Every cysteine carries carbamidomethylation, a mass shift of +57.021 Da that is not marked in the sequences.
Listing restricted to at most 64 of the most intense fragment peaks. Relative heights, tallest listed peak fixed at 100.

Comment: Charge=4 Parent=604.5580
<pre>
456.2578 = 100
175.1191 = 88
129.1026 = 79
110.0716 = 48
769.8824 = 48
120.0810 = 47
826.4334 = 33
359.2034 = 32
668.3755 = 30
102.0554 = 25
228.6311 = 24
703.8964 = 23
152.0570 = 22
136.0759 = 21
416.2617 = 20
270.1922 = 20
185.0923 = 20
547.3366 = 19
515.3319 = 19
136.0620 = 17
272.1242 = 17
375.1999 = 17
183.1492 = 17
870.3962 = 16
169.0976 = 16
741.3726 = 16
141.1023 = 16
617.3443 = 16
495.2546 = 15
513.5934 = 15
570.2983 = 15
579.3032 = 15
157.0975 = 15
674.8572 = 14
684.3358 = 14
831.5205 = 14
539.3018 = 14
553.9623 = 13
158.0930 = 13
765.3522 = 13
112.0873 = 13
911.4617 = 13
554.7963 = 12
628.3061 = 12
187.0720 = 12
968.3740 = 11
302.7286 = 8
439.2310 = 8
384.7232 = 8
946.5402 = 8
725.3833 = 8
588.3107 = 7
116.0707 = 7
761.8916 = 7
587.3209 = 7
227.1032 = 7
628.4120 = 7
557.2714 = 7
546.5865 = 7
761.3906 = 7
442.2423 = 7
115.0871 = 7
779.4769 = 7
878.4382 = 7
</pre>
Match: no reliable match

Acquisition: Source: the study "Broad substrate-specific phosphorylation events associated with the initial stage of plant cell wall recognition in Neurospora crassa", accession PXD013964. Sample organism: Neurospora crassa. What were the spectra measured on? Q Exactive.